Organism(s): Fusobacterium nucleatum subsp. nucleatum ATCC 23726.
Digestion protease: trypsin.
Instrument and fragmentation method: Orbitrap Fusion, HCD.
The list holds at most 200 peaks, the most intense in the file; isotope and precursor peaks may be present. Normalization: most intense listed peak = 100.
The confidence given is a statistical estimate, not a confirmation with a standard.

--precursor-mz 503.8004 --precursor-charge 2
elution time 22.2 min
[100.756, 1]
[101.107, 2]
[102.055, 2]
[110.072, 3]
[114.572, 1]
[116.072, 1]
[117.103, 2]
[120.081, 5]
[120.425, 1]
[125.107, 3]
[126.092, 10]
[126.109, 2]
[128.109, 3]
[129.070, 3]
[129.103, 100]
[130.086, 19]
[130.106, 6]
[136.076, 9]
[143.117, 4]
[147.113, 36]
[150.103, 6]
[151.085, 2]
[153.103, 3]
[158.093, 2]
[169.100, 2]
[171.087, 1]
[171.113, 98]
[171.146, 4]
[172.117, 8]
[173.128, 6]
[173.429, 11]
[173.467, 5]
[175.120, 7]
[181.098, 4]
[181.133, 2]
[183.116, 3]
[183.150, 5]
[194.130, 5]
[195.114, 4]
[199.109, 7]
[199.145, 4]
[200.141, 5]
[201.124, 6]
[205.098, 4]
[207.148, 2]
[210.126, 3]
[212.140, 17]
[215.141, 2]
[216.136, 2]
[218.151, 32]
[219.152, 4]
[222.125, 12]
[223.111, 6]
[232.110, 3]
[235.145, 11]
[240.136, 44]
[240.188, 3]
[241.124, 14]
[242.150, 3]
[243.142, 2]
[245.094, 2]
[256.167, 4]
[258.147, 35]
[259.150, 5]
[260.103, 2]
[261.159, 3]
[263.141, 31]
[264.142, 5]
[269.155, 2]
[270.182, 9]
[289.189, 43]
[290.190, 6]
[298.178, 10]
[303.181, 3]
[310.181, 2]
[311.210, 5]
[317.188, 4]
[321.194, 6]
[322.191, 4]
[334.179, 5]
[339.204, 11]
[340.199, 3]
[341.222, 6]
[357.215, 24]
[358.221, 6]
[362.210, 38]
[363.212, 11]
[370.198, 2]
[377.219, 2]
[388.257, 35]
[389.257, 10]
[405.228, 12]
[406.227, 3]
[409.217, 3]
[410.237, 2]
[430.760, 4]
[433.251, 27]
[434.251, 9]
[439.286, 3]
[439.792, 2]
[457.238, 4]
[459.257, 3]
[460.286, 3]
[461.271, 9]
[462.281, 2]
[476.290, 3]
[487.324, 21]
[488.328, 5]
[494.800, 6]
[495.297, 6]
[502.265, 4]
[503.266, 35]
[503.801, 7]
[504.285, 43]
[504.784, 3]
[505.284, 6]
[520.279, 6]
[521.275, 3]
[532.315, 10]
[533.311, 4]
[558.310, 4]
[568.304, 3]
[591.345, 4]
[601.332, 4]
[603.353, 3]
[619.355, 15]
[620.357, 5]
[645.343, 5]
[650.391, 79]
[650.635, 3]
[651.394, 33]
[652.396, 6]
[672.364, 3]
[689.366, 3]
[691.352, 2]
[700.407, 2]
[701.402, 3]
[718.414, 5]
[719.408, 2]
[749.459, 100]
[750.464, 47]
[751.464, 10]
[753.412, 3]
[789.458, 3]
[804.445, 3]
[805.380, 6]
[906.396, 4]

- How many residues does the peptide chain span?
  Residues: 9.

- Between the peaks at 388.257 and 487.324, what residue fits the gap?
  The match is valine (V): gap 99.067, residue mass 99.068.

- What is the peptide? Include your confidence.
  (ac)-SKVYVVAAK (0.99)

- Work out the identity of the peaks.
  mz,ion
101.107,immonium K
102.055,a1
129.103,y1-H2O
130.086,y1-NH3
130.106,y1-H2O M+1
136.076,immonium Y
143.117,internal VA-CO
147.113,y1
171.113,internal VA
172.117,internal VA M+1
199.145,internal VV
200.141,y2-H2O
201.124,y2-NH3
218.151,y2
219.152,y2 M+1
235.145,internal VY-CO
240.136,b2-H2O
242.150,internal VAA
258.147,b2
259.150,b2 M+1
263.141,internal VY
264.142,internal VY M+1
270.182,internal VVA
289.189,y3
290.190,y3 M+1
310.181,b5^2
317.188,y6-NH3^2
339.204,b3-H2O
341.222,internal VVAA
357.215,b3
358.221,b3 M+1
362.210,internal VYV
363.212,internal VYV M+1
388.257,y4
389.257,y4 M+1
439.286,y8^2
439.792,y8^2 M+1
487.324,y5
488.328,y5 M+1
494.800,precursor-H2O^2
495.297,precursor-H2O^2 M+1
503.801,precursor^2
520.279,b4
601.332,b5-H2O
619.355,b5
620.357,b5 M+1
650.391,y6
651.394,y6 M+1
652.396,y6 M+2
700.407,b6-H2O
718.414,b6
749.459,y7
750.464,y7 M+1
751.464,y7 M+2
789.458,b7

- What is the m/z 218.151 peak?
  That peak, m/z 218.151, is y2: the last 2 residues (AK), charge 1+.

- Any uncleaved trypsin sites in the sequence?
  1 (after K2).